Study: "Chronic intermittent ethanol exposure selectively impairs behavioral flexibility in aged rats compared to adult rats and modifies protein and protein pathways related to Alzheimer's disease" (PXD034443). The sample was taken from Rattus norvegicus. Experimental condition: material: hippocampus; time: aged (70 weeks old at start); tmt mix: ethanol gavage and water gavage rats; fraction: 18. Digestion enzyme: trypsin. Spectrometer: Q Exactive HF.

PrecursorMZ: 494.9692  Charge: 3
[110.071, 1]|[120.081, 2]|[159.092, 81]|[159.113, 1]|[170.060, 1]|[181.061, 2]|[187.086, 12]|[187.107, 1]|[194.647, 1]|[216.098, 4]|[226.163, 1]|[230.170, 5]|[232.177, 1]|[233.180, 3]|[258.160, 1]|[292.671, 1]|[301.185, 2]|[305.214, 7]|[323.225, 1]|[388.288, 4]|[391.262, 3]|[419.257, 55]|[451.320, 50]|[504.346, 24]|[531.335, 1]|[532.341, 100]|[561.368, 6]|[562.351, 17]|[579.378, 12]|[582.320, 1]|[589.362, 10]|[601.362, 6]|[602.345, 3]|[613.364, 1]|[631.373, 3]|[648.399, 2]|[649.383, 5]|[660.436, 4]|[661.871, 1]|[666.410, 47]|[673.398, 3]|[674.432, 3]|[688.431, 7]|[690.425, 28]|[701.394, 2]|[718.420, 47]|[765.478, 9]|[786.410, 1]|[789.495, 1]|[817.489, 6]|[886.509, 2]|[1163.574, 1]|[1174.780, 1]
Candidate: [TMTpro]-NLWVSQK[TMTpro]
ID confidence: 99%
Could also be: -
Elemental formula: C56[13C]14H113N13[15N]4O17; Mass error: +0.4 ppm; Matched intensity: 86%; Measured neutral mass: 1481.886 Da
Assigned peaks:
159.092	immonium W
159.113	int. VS-CO
187.107	int. VS
216.098	int. SQ
226.163	y1++
305.214	intact tag
391.262	a1
419.257	b1
451.320	y1
504.346	a2
532.341	b2
561.368	y2-H2O
562.351	y2-NH3
579.378	y2
648.399	y3-H2O
649.383	y3-NH3
666.410	y3
690.425	a3
701.394	b3-NH3
718.420	b3
765.478	y4
789.495	a4
817.489	b4
886.509	b5-H2O